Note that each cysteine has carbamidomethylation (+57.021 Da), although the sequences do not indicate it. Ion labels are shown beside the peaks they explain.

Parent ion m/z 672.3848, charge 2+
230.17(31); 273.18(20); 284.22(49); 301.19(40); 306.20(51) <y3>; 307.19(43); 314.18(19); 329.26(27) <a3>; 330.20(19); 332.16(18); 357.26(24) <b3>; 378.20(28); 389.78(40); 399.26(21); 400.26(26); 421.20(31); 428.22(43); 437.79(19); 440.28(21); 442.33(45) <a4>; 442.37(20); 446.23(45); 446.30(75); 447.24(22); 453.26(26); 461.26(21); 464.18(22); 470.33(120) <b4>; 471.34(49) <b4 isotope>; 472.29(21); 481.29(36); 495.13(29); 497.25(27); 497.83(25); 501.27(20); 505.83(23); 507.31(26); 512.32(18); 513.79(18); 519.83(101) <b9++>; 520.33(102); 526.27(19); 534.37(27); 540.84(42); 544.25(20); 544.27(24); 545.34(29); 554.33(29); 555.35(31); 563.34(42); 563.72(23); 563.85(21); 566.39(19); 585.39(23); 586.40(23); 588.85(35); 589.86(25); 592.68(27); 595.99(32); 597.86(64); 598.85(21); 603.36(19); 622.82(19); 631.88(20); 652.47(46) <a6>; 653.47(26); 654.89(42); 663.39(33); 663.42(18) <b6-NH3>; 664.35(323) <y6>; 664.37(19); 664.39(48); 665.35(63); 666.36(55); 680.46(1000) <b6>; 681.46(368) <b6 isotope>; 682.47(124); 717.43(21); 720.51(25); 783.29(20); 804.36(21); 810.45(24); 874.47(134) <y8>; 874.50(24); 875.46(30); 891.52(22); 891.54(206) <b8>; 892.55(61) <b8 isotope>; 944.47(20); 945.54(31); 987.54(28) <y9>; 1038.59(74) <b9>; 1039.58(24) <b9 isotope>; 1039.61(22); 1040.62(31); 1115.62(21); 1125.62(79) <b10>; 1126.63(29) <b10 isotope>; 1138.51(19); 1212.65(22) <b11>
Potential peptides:
1) RISLPLPNFSSL - 0.99
Modified residues: none
Elemental formula: C62H102N16O17
Error: -4.3 ppm
Organism: Homo sapiens
Specificity: one end was not made by the enzyme
Order taken from the database: R1-S3, P5-L6, P7-N8

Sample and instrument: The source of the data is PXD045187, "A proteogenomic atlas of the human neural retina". Taxonomy: Homo sapiens. Recorded for this sample: material: neural retina; clinical group: healthy (no visual impairment). Proteins were cut into peptides with chymotrypsin. Spectra from timsTOF Pro 2. Fragments were measured at unit resolution, so match them within 0.5 m/z.